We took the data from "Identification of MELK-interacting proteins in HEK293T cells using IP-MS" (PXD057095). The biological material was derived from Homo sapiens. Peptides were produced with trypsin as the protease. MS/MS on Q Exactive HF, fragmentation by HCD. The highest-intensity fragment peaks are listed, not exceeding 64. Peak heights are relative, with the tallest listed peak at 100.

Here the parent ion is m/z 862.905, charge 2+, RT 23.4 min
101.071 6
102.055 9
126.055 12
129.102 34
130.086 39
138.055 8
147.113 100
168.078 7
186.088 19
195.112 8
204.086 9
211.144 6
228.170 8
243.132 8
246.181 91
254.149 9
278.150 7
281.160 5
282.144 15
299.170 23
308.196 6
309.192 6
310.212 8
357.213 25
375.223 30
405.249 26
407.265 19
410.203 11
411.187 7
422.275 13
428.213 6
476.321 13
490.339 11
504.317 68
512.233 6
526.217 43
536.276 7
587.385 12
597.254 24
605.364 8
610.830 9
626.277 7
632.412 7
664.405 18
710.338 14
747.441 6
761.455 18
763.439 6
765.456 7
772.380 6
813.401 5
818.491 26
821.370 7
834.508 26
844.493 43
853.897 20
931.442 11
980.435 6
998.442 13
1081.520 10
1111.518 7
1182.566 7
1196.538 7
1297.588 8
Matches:
* QGLETDNKELAC[+47.9847]EVK [0.90]
Modifications: trioxidation on C12; Calculated mass: 1723.7934 Da; Source protein: Myosin-10 (MYH10, P35580); Residues: 1227-1241; Order not shown by the fragments: Q1-G2, N7-E9
Marked peaks: 147.113 y1; 246.181 y2; 526.217 y4; 130.086 y1-NH3; 129.102 y1-H2O; 375.223 y3; 357.213 y3-H2O; 597.254 y5; 299.170 b3; 853.897 prec-H2O 2+; 186.088 b2; 282.144 b3-NH3; 710.338 y6; 998.442 b9-NH3; 410.203 b4-H2O; 1081.520 y9; 102.055 imm(E); 1297.588 y11; 228.170 y2-H2O; 243.132 internal LE; 168.078 b2-H2O; 1111.518 b10-NH3; 626.277 b6-H2O; 1196.538 y10; 1182.566 b11-NH3; 821.370 y7-H2O; 411.187 b4-NH3; 428.213 b4; 101.071 a1; 512.233 b5-NH3; 281.160 b3-H2O